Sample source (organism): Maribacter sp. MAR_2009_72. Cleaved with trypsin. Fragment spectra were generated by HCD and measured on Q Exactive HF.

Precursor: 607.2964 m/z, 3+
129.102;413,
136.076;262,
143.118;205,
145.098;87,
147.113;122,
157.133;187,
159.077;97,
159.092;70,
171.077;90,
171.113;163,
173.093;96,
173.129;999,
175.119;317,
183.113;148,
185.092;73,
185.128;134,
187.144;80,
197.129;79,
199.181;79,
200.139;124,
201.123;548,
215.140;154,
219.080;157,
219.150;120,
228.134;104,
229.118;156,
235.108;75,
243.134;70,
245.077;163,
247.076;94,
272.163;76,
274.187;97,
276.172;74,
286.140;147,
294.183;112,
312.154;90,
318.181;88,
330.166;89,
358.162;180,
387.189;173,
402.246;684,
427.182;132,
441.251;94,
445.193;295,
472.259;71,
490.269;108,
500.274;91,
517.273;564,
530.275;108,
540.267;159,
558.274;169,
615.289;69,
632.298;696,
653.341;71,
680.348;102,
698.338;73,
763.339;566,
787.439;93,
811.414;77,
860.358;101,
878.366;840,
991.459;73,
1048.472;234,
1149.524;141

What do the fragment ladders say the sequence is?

The precursor m/z of 607.2964 at charge 3+ translates to a neutral mass of 1818.867 Da.

y series, read from the C-terminus, starting from water plus a proton (19.018):
y1 175.119: +156.101 = R
y2 274.187: +99.068 = V
y ion 402.246: +128.059 = a mass that would fit Q, or A + G
y ion 517.273: +115.027 = a mass that would fit D
y ion 632.298: +115.025 = D
y ion 763.339: +131.041 = M
y ion 878.366: +115.027 = D
y ion 991.459: +113.093 = L/I
y ion 1048.472: +57.013 = G
y ion 1149.524: +101.052 = T
How far from the last y ion to MH+? 670.35 = unidentified residues

The b series goes from the N-terminus, and its starting value is a proton (1.007):
b2 201.123: +200.116 = a mass that would fit L/I + S, or T + V
b3 330.166: +129.043 = E
b4 445.193: +115.027 = D
b5 558.274: +113.081 = L/I

Across the two ladders, b 558.274 to the complement of y 1149.524: 113.08 = L/I

The steps fix <gap 200.116>EDLLTGLDMD<gap 115.027><gap 128.059>VR, where a mass stands for residues that they leave open. Any L could be I.

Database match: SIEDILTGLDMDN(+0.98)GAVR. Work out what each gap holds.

SI weighs 200.116, for the gap of 200.116.
N(+0.98) weighs 115.027, for the gap of 115.027.
GA weighs 128.059, for the gap of 128.059.
The peptide's calculated mass is 1818.867 Da.

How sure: very high, 99%
Ion assignments: 175.119 = y1 +R; 274.187 = y2 +V; 402.246 = y4 +GA; 517.273 = y5 +N(+0.98); 632.298 = y6 +D; 763.339 = y7 +M; 878.366 = y8 +D; 991.459 = y9 +L; 1048.472 = y10 +G; 1149.524 = y11 +T; 201.123 = b2 +SI; 330.166 = b3 +E; 445.193 = b4 +D; 558.274 = b5 +I; 860.358 = y8-H2O; 183.113 = b2-H2O; 312.154 = b3-H2O; 427.182 = b4-H2O; 540.267 = b5-H2O; 811.414 = b8-H2O; 173.129 = a2; 143.118 = int(GL-CO); 159.077 = int(TG); 171.113 = int(GL); 187.144 = int(LT-CO); 197.129 = int(LT-H2O); 215.140 = int(LT); 219.080 = int(DM-CO); 228.134 = int(GAV); 229.118 = int(DI); 243.134 = int(IE); 245.077 = int(ED); 247.076 = int(DM); 286.140 = int(GLD); 358.162 = int(IED); 387.189 = int(TGLD)